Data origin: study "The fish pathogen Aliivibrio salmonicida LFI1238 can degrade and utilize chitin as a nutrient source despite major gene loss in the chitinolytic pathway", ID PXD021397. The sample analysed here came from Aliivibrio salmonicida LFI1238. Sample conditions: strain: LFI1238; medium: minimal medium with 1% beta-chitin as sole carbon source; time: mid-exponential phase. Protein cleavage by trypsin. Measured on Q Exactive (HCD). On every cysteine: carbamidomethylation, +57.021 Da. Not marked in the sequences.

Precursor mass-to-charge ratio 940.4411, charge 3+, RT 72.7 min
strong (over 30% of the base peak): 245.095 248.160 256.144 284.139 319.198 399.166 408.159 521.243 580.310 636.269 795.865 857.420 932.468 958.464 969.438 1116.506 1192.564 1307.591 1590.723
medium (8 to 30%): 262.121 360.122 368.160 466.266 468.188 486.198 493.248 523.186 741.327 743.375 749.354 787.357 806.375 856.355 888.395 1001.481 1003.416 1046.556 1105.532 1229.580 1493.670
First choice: IDPM(ox)YLGYFIPWDSFTNYNFATK
Match confidence: near certain, 99%
Lower-ranked matches: -
PTMs: oxidation on M4; Molecular formula: C136H183N27O37S; Theoretical neutral mass: 2818.2989 Da; Precursor mass error: +0.9 ppm; Bond coverage: 17 of 22; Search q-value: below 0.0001; Protein's organism: Aliivibrio salmonicida; Neutral mass: 2818.301 Da; Residues whose order the peaks leave open: I1-Y5, T22-K23
Fragment ions: 399.166 is int. PWD, 245.095 is int. PM(ox), 284.139 is int. PW, 256.144 is int. PW-CO, 408.159 is int. PM(ox)Y, 1307.591 is y11, 958.464 is y8, 1590.723 is y13, 1116.506 is b9, 1192.564 is y10, 857.420 is y7, 521.243 is int. PM(ox)YL, 969.438 is b8, 795.865 is y13^2+, 636.269 is b5, 580.310 is y5, 248.160 is y2, 319.198 is y3, 743.375 is y6, 486.198 is int. PWDS, 466.266 is y4, 741.327 is int. PM(ox)YLGY, 368.160 is int. GYF, 1105.532 is y9, 749.354 is b6, 806.375 is b7, 1493.670 is y12, 523.186 is int. DPM(ox)Y, 360.122 is int. DPM(ox), 787.357 is y13-NH3^2+, 1229.580 is b10